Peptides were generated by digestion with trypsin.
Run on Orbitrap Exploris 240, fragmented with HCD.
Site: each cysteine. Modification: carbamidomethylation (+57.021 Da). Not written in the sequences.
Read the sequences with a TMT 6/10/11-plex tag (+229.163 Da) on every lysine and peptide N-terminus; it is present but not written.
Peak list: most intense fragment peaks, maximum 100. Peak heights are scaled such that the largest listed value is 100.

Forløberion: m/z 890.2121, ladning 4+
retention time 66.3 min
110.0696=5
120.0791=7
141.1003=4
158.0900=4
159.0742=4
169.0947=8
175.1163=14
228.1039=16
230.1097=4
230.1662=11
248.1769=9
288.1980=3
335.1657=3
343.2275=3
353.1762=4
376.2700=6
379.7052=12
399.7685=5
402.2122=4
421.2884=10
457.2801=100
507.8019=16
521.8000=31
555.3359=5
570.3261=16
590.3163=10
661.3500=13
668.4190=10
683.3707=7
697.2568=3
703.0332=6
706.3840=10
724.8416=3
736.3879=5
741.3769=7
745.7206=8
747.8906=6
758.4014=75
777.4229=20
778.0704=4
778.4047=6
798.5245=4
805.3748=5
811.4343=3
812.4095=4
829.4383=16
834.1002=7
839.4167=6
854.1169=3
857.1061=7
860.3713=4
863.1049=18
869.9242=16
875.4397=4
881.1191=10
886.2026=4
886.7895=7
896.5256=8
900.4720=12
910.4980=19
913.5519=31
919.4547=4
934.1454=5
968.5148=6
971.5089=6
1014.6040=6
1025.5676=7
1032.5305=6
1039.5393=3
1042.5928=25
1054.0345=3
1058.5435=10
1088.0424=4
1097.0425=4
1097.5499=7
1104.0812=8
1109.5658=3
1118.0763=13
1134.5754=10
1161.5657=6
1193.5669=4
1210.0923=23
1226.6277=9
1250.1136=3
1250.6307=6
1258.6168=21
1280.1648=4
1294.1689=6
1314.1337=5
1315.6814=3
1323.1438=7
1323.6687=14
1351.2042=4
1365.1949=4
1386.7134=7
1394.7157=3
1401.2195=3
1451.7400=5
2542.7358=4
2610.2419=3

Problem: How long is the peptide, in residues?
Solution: 33 residues.

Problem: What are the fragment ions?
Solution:
ion	m/z
y1	175.1163
y2	288.1980
y6	590.3163
y7	661.3500
y8	758.4014
y8^2	379.7052
y9	829.4383
y10	900.4720
y11	971.5089
y12	1058.5435
y14	1226.6277
y15	1323.6687
y16	1394.7157
y17	1451.7400
y20^2	910.4980
y22^2	1032.5305
y23^2	1097.0425
y24^2	1161.5657
y25^2	1210.0923
y26^2	1258.6168
y26^3	839.4167
y27^2	1323.1438
b4^2	343.2275
b5	798.5245
b5^2	399.7685
b6	913.5519
b6^2	457.2801
b7	1042.5928
b7^2	521.8000
b8^2	570.3261
b10^2	683.3707
b11^2	747.8906
b12^2	812.4095
b13^2	869.9242
b14^2	919.4547
b16^3	703.0332
b18^2	1118.0763
b18^3	745.7206
b19^3	778.0704
b21^3	834.1002
b22^2	1294.1689
b22^3	863.1049
b23^3	886.7895
b24^2	1365.1949
b25^3	934.1454
y1-NH3	158.0900
y8-NH3	741.3769
y9-H2O	811.4343
y23-H2O^2	1088.0424
y26-NH3^2	1250.1136
y27-H2O^2	1314.1337
b3-NH3	555.3359
b4-NH3	668.4190
b6-NH3	896.5256
b7-NH3	1025.5676
b18-NH3^2	1109.5658
a7	1014.6040
int AP-CO	141.1003
int AS	159.0742
int AP	169.0947
int ASA	230.1097
int PPAS	353.1762
int PPEEED	697.2568
intact tag	230.1662
b19^3 isotope	778.4047
y23^2 isotope	1097.5499

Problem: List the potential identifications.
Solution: SRVLLDEPPEEEDVLRGAPPASAAAPASGASLR
Certainty: confident, 99%

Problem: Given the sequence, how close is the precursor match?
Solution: Computed m/z 890.2245, giving -13.9 ppm error.

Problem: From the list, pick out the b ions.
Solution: b4, b5, b6, b7, b8, b10, b11, b12, b13, b14, b16, b18, b19, b21, b22, b23, b24 and b25.

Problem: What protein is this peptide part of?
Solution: Testis development-related protein (Tdrp, Q8C5P7), residues 7 to 39.